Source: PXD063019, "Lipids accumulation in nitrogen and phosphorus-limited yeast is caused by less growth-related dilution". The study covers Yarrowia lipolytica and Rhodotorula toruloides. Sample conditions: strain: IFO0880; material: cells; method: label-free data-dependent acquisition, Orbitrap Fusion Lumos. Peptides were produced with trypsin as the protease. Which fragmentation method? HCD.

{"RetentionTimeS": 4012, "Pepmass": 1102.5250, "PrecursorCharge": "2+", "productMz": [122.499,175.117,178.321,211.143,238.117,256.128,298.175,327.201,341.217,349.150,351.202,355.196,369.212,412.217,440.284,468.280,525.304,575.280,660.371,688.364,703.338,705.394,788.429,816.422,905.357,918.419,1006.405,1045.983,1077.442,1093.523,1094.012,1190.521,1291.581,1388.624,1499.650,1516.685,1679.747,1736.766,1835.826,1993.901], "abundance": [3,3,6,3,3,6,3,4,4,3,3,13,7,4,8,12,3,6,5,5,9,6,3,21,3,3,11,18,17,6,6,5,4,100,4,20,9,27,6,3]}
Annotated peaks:
175.12 y1 +R
905.36 y8
1006.41 y9 +T
1077.44 y10 +A
1190.52 y11 +L
1291.58 y12 +T
1388.62 y13 +P
1516.69 y14 +Q
1679.75 y15 +Y
1736.77 y16 +G
1835.83 y17 +V
918.42 y17²⁺
1993.90 y19 +SA
1045.98 y20²⁺ +P
211.14 b2 +IP
298.18 b3 +S
369.21 b4 +A
468.28 b5 +V
525.30 b6 +G
688.36 b7 +Y
816.42 b8 +Q
1499.65 y14-NH3
351.20 b4-H2O
341.22 a4
440.28 a5
660.37 a7
788.43 a8
1093.52 precursor-H2O²⁺
1094.01 precursor-NH3²⁺
238.12 internal-PSA-H2O
256.13 internal-PSA
349.15 internal-GYQ
355.20 internal-PSAV
412.22 internal-PSAVG
575.28 internal-PSAVGY
Possible peptides: {"IPSAVGYQPTLATD(-h2o)MGGMQER": "45%", "IPSAVGYQPTLATDMGGMQE(-h2o)R": "30%", "IPSAVGYQPTLAT(-h2o)DMGGMQER": "5%"}
The peaks do not settle the modification site.